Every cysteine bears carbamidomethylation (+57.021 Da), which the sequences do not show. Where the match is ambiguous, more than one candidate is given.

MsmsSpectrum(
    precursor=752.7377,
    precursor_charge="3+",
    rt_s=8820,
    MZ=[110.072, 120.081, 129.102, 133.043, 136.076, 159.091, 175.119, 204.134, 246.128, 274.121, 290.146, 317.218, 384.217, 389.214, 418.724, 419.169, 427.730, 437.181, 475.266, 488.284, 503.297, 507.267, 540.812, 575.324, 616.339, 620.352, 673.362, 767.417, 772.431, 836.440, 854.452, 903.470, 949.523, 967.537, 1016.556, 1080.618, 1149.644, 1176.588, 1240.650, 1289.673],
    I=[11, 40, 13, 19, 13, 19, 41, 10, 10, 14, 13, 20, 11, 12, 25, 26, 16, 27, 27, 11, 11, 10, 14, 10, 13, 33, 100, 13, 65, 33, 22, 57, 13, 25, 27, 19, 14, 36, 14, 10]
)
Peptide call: HVNVGIFSLLCLMVGQVVDR
Posterior probability: 99%
Formula: C100H166N28O27S2
Matched intensity: 82%
Bond coverage: 15 of 19
Source protein: Sulfate anion transporter 1 (Slc26a1, P58735)
Residues: 120-139
Measured neutral mass: 2255.191 Da
Labelled peaks: imm. H 110.072 | imm. F 120.081 | imm. C(cam) 133.043 | y1 175.119 | internal LC-CO 246.128 | internal LC 274.121 | y2 290.146 | b7^2 384.217 | y3 389.214 | b8-H2O^2 418.724 | b8^2 427.730 | b9-H2O^2 475.266 | y4 488.284 | b5 507.267 | b10^2 540.812 | y5 616.339 | b6 620.352 | y6 673.362 | b7 767.417 | y7 772.431 | b8-H2O 836.440 | b8 854.452 | y8 903.470 | b9-H2O 949.523 | b9 967.537 | y9 1016.556 | b10 1080.618 | y10 1176.588 | b11 1240.650 | y11 1289.673

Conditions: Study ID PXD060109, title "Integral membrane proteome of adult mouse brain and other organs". Taxonomy: Mus musculus. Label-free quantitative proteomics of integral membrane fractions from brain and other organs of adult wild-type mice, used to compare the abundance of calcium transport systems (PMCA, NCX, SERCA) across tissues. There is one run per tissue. Proteolysis was carried out with trypsin.